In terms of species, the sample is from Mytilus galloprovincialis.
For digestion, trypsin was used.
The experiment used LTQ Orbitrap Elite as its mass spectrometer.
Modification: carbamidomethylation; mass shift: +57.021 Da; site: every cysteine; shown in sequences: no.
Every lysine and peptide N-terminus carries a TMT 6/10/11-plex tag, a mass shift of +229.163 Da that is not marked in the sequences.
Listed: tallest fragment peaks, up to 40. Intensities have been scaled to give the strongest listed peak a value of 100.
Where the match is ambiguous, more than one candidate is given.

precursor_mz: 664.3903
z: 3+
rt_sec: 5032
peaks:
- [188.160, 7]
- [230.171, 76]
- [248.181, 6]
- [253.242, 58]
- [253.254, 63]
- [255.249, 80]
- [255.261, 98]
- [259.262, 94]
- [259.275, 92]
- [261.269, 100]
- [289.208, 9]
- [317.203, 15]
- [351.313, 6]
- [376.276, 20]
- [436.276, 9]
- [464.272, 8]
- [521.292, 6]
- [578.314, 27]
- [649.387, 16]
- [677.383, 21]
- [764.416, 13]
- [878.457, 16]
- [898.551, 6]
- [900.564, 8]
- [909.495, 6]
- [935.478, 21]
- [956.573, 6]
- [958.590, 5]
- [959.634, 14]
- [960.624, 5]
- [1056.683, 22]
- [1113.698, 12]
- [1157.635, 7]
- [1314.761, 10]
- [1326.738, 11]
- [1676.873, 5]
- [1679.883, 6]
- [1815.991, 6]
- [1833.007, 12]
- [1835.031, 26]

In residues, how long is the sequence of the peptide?
Peptide length = 13 residues.

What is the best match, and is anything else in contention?
#1 SFGGVSNGPPEKK (0.99)

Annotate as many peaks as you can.
y1 (376.276); y4 (959.634); y5 (1056.683); y6 (1113.698); b1 (317.203); b2 (464.272); b3 (521.292); b4 (578.314); b5 (677.383); b6 (764.416); b7 (878.457); b8 (935.478); y8-NH3^2 (649.387); a1 (289.208); a2 (436.276); whole tag (230.171)